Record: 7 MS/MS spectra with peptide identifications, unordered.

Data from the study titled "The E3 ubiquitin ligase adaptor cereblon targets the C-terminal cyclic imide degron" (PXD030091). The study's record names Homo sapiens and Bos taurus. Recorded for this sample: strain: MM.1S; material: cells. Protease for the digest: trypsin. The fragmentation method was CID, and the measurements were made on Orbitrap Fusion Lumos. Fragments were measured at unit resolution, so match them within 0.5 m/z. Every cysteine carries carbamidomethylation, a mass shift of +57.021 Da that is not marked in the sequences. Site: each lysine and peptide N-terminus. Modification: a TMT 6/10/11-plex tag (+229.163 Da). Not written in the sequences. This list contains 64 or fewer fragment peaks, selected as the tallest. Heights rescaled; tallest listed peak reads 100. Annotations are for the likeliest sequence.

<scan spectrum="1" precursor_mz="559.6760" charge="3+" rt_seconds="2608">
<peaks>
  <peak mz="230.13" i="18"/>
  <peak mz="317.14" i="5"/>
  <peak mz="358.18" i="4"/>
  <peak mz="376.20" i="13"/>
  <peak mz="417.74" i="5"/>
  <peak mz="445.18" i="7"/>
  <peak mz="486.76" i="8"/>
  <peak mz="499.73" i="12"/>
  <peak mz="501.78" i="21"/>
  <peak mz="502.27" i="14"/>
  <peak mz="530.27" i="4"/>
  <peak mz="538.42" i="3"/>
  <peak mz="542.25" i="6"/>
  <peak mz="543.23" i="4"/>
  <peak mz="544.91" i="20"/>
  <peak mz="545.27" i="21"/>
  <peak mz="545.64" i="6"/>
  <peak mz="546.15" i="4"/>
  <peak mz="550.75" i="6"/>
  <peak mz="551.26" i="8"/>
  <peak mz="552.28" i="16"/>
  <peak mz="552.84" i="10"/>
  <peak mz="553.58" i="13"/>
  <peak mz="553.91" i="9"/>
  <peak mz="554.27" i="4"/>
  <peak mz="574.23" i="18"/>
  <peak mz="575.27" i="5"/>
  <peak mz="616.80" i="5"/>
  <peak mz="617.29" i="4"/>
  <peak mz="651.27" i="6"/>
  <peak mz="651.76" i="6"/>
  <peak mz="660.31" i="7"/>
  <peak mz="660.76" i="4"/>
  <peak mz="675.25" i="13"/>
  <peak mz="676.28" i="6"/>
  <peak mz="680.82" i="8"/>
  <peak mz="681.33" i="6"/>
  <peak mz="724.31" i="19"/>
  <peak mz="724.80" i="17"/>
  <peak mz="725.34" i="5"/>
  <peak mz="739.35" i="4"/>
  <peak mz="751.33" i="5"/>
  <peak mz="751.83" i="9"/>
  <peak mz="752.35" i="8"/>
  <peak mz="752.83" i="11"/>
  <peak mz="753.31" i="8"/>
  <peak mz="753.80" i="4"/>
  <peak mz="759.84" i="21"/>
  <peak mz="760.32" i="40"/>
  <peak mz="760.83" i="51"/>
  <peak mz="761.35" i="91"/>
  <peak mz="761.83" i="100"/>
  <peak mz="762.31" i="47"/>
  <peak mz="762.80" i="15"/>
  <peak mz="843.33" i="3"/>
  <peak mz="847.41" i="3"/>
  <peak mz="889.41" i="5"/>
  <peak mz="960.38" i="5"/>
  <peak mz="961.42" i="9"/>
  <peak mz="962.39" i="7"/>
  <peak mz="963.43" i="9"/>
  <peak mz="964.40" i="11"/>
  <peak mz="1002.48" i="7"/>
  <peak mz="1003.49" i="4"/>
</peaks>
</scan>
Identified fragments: 376.20: y1 +K, 417.74: y3++ +TK, 1002.48: y5 +PA, 501.78: y5++, 552.28: y6++ +T, 616.80: y7++ +E, 680.82: y8++ +Q, 317.14: b1 +S, 445.18: b2 +Q, 574.23: b3 +E, 675.25: b4 +T, 843.33: b6 +PA, 651.27: b8++ +TK, 553.58: precursor-H2O+++, 575.27: b3 isotope, 676.28: b4 isotope, 1003.49: y5 isotope
Top hit: SQETPATKK, probability 90%
Modifications: only the fixed ones; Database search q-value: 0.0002; Residues the ladder does not order: P5-A6, T7-K8

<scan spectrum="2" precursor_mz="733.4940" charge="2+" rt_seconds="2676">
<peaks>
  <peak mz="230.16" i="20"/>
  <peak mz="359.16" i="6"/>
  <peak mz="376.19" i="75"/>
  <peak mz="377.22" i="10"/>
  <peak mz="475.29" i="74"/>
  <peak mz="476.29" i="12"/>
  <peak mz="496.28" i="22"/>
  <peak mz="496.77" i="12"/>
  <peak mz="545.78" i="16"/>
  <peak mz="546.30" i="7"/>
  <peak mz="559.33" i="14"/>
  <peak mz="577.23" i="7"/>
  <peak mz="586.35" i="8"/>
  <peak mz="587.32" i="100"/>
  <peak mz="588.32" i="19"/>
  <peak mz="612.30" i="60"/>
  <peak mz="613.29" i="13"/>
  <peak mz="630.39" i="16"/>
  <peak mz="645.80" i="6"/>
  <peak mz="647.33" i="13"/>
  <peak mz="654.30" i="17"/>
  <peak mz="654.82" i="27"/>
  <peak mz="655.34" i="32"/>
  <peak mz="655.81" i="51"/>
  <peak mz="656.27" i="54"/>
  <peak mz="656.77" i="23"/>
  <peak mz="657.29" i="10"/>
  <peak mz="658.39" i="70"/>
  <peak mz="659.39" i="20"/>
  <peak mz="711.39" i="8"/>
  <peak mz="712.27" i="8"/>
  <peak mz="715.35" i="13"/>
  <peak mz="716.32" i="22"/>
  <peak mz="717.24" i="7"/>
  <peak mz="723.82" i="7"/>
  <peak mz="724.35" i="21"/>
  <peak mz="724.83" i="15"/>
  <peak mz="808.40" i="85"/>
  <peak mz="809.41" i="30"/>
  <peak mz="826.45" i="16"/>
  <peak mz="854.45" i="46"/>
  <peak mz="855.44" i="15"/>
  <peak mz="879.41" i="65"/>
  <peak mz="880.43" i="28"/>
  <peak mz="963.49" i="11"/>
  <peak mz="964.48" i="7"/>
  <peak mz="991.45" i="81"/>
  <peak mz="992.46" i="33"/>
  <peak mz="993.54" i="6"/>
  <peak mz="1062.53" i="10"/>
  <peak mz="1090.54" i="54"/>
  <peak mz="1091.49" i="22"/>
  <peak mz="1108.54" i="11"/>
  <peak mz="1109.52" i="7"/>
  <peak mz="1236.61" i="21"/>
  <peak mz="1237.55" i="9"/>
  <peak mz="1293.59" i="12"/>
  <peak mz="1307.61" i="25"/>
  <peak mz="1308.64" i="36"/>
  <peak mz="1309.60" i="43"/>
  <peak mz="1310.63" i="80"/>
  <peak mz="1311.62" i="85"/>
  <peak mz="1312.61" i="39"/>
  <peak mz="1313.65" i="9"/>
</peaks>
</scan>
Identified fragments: 376.19: y1 +K, 475.29: y2 +V, 612.30: y3 +H, 711.39: y4 +V, 808.40: y5 +P, 879.41: y6 +A, 587.32: b1 +K, 658.39: b2 +A, 854.45: b4 +PV, 991.45: b5 +H, 496.28: b5++, 1090.54: b6 +V, 545.78: b6++, 359.16: y1-NH3, 559.33: a1, 630.39: a2, 826.45: a4, 724.35: precursor-H2O++, 377.22: y1 isotope, 476.29: y2 isotope, 588.32: b1 isotope, 613.29: y3 isotope, 659.39: b2 isotope, 809.41: y5 isotope, 855.44: b4 isotope, 880.43: y6 isotope, 992.46: b5 isotope, 1091.49: b6 isotope
Top hit: KAPVHVK, probability 99%
Modifications: only the fixed ones; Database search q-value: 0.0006; Residues the ladder does not order: none

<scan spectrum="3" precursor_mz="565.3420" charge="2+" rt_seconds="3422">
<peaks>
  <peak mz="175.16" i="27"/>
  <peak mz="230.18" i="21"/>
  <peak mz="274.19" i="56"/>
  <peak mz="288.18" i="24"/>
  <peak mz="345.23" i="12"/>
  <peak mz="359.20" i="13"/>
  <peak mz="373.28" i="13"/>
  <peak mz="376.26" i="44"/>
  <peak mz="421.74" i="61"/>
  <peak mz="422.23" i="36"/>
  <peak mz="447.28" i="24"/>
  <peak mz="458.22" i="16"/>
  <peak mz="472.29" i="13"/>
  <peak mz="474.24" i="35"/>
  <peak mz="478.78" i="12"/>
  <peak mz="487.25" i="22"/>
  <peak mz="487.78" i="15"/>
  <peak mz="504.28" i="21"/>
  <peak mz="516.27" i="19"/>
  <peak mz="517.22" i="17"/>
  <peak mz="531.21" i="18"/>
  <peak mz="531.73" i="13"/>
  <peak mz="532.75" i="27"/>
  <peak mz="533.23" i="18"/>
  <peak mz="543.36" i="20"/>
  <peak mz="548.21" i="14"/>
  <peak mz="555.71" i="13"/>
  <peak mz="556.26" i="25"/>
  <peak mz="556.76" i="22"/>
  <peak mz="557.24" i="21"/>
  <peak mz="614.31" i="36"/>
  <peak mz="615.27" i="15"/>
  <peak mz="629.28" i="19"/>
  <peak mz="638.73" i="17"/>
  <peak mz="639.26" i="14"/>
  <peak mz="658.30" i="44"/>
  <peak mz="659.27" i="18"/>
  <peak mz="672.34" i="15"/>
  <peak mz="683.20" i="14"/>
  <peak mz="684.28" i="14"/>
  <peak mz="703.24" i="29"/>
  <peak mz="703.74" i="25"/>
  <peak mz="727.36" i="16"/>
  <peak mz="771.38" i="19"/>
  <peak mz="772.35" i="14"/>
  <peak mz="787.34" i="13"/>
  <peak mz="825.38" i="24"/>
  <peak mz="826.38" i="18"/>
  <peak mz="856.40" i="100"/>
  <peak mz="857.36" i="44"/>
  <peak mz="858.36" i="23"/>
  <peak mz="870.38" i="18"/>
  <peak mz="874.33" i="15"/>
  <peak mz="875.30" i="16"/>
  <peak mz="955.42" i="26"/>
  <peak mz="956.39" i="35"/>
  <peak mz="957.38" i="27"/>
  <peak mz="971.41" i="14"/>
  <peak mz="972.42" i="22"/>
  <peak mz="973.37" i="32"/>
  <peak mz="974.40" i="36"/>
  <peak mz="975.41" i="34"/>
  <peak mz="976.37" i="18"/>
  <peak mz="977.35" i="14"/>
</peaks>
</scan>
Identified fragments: 175.16: y1 +R, 359.20: y3 +SP, 472.29: y4 +L, 672.34: y6 +VT, 787.34: y7 +D, 458.22: b2 +ID, 658.30: b4 +VT, 771.38: b5 +L, 955.42: b7 +SP, 659.27: b4 isotope
Top hit: IDVTLSPR, probability 85%; or LSLDLSPR, probability 5%
The evidence is split between these peptides.
Modifications: only the fixed ones; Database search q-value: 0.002; Residues the ladder does not order: V3-T4, S6-P7

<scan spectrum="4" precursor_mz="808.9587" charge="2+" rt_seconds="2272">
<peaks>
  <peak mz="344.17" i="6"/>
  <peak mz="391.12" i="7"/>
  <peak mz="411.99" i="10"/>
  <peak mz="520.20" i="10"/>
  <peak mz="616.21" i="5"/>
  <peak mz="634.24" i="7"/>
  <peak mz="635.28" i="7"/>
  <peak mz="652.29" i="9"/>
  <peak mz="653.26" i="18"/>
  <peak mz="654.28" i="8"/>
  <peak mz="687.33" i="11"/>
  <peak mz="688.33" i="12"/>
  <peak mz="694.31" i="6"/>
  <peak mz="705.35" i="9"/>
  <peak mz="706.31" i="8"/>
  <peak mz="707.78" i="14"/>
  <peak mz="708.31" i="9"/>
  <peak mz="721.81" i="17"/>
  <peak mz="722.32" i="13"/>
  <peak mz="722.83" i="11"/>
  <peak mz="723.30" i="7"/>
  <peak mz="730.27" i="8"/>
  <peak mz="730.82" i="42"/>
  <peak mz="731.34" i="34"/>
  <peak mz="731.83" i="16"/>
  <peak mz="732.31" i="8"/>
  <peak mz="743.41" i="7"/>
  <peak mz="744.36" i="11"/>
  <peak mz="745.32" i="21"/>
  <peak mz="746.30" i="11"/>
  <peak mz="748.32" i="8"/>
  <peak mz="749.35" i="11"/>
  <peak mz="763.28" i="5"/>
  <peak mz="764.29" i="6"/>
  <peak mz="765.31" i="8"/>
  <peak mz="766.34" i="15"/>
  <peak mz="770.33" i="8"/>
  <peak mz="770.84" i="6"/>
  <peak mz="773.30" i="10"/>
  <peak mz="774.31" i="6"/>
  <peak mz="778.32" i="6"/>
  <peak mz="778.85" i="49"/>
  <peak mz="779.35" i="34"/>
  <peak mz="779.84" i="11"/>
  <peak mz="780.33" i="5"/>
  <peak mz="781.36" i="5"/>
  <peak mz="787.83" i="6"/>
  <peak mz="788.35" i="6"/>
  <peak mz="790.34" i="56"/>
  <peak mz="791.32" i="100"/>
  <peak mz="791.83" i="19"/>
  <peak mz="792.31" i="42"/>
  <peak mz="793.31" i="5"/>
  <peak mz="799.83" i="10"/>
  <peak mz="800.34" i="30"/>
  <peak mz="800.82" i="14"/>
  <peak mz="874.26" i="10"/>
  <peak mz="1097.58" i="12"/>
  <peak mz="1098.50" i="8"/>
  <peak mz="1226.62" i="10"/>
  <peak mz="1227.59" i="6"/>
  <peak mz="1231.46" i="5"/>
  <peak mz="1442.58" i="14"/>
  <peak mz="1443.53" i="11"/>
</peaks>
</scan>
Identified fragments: 391.12: y3 +SER, 520.20: y4 +E, 874.26: y7 +PQE, 1231.46: y8 +K, 743.41: b2 +RK, 1097.58: b5 +PQE, 1226.62: b6 +E, 1442.58: b8 +SE, 799.83: precursor-H2O++, 1098.50: b5 isotope, 1227.59: b6 isotope, 1443.53: b8 isotope
Top hit: RKPQEESER, probability 90%
Modifications: only the fixed ones; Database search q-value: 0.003; Residues the ladder does not order: P3-E5, S7-E8

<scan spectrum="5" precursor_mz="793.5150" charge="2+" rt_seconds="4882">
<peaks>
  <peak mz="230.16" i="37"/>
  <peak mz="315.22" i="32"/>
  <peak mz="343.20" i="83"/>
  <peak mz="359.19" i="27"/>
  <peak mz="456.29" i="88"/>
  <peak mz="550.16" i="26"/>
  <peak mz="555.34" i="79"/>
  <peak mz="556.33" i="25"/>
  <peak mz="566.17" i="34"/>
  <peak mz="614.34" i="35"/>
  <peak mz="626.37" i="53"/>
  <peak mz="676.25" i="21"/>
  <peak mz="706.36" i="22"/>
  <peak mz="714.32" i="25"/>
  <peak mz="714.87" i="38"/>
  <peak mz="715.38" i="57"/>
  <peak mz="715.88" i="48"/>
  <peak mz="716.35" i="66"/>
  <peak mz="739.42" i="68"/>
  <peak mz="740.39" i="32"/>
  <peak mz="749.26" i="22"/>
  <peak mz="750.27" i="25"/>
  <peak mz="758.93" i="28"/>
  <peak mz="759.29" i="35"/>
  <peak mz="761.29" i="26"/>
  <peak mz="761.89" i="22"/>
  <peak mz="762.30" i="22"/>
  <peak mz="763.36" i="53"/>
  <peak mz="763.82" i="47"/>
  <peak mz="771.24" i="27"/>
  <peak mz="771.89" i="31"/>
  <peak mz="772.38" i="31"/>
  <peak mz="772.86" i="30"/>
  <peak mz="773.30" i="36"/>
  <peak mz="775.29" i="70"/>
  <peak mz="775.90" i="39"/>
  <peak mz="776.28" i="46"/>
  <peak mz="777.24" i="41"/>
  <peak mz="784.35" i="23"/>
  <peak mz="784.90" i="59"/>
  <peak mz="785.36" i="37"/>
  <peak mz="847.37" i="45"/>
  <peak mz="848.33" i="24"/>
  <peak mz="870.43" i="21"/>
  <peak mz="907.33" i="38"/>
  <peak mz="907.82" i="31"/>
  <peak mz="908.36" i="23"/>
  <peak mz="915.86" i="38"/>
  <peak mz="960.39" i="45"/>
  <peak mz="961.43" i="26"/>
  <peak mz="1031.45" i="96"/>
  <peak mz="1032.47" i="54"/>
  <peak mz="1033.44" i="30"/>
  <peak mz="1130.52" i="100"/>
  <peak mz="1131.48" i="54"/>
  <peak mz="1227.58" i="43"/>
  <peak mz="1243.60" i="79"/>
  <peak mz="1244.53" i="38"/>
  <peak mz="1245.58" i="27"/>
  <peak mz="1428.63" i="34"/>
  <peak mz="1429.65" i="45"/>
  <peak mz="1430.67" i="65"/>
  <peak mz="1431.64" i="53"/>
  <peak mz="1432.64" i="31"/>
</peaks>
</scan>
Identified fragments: 359.19: y3 +PSR, 716.35: y4 +K, 847.37: y5 +M, 960.39: y6 +L, 1031.45: y7 +A, 1130.52: y8 +V, 1243.60: y9 +I, 343.20: b1 +L, 456.29: b2 +I, 555.34: b3 +V, 626.37: b4 +A, 739.42: b5 +L, 870.43: b6 +M, 1227.58: b7 +K, 706.36: b9++ +PS, 315.22: a1, 784.35: precursor-H2O++, 556.33: b3 isotope, 740.39: b5 isotope, 848.33: y5 isotope, 961.43: y6 isotope, 1032.47: y7 isotope, 1131.48: y8 isotope, 1244.53: y9 isotope
Top hit: LIVALMKPSR, probability 99%
Modifications: only the fixed ones; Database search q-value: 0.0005; Residues the ladder does not order: P8-S9

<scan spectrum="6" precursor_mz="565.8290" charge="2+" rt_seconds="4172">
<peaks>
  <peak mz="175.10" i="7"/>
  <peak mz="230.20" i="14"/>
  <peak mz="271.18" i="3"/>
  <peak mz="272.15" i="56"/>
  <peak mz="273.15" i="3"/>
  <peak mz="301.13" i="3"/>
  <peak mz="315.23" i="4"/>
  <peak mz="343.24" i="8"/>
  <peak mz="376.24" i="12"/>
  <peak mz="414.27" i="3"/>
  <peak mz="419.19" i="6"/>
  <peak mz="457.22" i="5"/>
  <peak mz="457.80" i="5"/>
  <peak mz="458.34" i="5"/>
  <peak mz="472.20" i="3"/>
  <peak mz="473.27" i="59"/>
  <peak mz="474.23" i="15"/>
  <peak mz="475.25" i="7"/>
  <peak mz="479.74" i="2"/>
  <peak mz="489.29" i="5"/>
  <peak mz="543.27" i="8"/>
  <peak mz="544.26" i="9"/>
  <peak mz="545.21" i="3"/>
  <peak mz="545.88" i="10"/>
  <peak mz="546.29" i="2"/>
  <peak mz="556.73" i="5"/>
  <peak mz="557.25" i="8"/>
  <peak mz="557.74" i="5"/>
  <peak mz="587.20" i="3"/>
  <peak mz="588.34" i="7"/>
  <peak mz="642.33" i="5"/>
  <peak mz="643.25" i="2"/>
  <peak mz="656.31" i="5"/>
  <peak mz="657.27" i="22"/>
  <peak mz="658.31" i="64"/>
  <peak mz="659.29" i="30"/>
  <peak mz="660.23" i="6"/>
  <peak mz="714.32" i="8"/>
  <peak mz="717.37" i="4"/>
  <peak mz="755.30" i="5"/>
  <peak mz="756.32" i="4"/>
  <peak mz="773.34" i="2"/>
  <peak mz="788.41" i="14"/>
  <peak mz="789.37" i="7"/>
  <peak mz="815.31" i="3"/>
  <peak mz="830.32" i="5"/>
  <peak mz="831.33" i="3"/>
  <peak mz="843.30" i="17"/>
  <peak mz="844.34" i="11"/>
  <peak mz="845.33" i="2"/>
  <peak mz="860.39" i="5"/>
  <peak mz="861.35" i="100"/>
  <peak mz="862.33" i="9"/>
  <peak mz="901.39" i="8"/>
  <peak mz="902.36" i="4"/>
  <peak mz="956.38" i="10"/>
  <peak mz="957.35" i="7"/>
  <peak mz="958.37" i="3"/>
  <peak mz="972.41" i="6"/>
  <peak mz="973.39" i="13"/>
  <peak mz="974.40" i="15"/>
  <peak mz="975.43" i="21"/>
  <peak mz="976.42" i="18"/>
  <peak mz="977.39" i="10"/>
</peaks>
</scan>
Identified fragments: 175.10: y1 +R, 474.23: y3 +WL, 587.20: y4 +L, 658.31: y5 +A, 773.34: y6 +D, 830.32: y7 +G, 301.13: b1 +A, 473.27: b3 +GD, 544.26: b4 +A, 657.27: b5 +L, 843.30: b6 +W, 956.38: b7 +L, 271.18: y2-NH3, 457.22: y3-NH3, 755.30: y6-H2O, 556.73: precursor-H2O++, 545.21: b4 isotope, 659.29: y5 isotope, 831.33: y7 isotope, 844.34: b6 isotope, 957.35: b7 isotope
Top hit: AGDALWLR, probability 99%
Modifications: only the fixed ones; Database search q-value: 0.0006; Residues the ladder does not order: none

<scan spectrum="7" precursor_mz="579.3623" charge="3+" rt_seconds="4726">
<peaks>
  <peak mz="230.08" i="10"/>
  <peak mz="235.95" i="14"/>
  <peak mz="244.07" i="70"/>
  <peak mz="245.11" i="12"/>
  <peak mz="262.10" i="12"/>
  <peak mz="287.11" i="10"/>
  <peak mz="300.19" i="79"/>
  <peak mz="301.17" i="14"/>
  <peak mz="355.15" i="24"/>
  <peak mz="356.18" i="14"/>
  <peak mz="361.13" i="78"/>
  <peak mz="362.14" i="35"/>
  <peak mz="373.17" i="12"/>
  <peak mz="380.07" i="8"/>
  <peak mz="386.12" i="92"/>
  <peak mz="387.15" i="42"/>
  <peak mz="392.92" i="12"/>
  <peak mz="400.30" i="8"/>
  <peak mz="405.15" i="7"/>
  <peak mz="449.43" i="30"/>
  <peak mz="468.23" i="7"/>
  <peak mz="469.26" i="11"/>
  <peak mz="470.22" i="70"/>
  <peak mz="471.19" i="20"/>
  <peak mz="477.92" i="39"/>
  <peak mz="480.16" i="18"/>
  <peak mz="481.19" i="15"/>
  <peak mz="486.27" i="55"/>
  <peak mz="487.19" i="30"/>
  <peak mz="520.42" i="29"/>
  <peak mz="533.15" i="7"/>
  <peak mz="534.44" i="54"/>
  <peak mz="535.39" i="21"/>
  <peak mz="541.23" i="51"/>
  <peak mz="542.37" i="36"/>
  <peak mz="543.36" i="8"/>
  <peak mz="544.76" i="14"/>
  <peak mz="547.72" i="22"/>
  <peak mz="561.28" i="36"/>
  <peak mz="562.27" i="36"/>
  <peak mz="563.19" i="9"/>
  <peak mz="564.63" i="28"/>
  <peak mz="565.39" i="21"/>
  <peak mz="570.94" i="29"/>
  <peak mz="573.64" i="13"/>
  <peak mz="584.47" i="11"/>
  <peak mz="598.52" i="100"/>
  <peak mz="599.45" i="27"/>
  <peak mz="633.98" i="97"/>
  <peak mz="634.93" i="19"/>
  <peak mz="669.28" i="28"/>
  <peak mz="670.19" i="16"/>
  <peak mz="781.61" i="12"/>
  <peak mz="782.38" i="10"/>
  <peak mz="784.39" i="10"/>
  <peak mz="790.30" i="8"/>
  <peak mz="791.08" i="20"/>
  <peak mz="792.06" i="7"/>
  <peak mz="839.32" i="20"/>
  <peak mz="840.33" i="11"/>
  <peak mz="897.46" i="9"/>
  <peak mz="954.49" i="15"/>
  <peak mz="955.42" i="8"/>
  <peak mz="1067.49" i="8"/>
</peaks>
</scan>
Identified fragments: 373.17: y3 +PTR, 470.22: y4 +P, 541.23: y5 +A, 669.28: y6 +Q, 839.32: y8 +GL, 533.15: y10++ +LL, 386.12: b1 +R, 784.39: b5, 392.92: b5++, 897.46: b6 +L, 449.43: b6++, 954.49: b7 +G, 477.92: b7++, 1067.49: b8 +L, 534.44: b8++, 598.52: b9++ +Q, 633.98: b10++ +A, 781.61: b13++ +PPT, 355.15: y3-H2O, 573.64: precursor-H2O+++, 471.19: y4 isotope, 670.19: y6 isotope, 840.33: y8 isotope, 955.42: b7 isotope
Top hit: RLATLLGLQAPPTR, probability 99%
Modifications: only the fixed ones; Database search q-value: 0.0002; Residues the ladder does not order: L2-T4, P12-T13